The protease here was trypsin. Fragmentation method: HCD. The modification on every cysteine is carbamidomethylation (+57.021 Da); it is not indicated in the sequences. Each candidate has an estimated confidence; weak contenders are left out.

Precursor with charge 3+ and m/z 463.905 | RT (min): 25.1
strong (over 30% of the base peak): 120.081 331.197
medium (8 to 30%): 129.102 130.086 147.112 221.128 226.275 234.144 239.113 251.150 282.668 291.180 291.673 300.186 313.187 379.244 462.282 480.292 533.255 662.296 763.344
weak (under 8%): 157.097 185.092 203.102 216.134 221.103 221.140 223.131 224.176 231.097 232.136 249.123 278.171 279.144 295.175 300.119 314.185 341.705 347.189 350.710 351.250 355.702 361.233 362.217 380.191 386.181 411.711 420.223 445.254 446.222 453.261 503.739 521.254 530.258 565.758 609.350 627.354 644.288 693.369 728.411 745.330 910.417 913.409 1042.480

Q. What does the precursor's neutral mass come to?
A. The value is 1388.693 Da, the product of (m/z − 1.00728) and 3.

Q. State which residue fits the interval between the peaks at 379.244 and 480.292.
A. The peaks are 101.048 apart, matching threonine (T) with residue mass 101.048.

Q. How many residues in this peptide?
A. A total of 12 residues.

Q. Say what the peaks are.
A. 147.112 = y(1), 234.144 = y(2), 331.197 = y(3), 446.222 = y(4), 533.255 = y(5), 662.296 = y(6), 763.344 = y(7), 910.417 = y(8), 379.244 = b(3), 480.292 = b(4), 627.354 = b(5), 314.185 = b(5)^2+, 728.411 = b(6), 530.258 = b(9)^2+, 129.102 = y(1)-18, 130.086 = y(1)-17, 216.134 = y(2)-18, 313.187 = y(3)-18, 157.097 = y(3)-18^2+, 644.288 = y(6)-18, 745.330 = y(7)-18, 565.758 = y(10)-18^2+, 224.176 = b(2)-18, 361.233 = b(3)-18, 362.217 = b(3)-17, 462.282 = b(4)-18, 232.136 = b(4)-17^2+, 609.350 = b(5)-18, 355.702 = b(6)-18^2+, 420.223 = b(7)-18^2+, 1042.480 = b(9)-17, 521.254 = b(9)-18^2+, 351.250 = a(3), 185.092 = internal PS, 203.102 = internal TE-28, 221.103 = internal HT-18, 221.128 = internal TF-28, 231.097 = internal TE, 239.113 = internal HT, 249.123 = internal TF, 251.150 = internal IH, 300.119 = internal SDP, 386.181 = internal HTF, 120.081 = imm F

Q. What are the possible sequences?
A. KIHTFTESDPSK
ID confidence: 0.99